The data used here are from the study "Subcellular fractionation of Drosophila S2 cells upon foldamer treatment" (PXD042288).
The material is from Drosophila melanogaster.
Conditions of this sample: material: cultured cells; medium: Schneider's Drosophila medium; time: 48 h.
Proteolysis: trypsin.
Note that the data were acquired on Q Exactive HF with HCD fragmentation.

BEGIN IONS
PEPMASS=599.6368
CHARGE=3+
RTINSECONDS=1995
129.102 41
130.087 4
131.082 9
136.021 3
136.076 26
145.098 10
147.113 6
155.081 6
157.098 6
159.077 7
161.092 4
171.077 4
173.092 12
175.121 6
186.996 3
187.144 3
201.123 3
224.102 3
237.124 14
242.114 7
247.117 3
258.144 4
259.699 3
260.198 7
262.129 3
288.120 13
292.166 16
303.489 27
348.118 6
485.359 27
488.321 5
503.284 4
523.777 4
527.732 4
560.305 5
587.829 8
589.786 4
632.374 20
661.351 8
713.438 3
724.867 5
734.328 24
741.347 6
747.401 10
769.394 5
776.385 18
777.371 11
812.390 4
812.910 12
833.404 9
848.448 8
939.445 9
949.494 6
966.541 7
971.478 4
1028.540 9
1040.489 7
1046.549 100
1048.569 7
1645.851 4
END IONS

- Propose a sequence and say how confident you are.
  ATSAEYKPTTDGSTVLR
Reliability: very high, 99%

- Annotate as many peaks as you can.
  int. SA-CO = 131.082, Y immonium = 136.076, a2 = 145.098, b2-H2O = 155.081, int. SA = 159.077, b2 = 173.092, y1 = 175.121, int. TV = 201.123, b3-H2O = 242.114, int. SAE = 288.120, int. YK = 292.166, y4 = 488.321, y10^2+ = 523.777, y11^2+ = 587.829, y6 = 632.374, y13-H2O^2+ = 724.867, b7-NH3 = 734.328, y7 = 747.401, y14^2+ = 769.394, y15^2+ = 812.910, y8 = 848.448, y9 = 949.494, y10-H2O = 1028.540, y10 = 1046.549
Likely interfering peptide: GVTYDTGGADIK (2+), giving y1 = 147.113, b2 = 157.098, b3 = 258.144, y2 = 260.198, y5 = 503.284, y6 = 560.305, y7 = 661.351, y9 = 939.445, y10 = 1040.489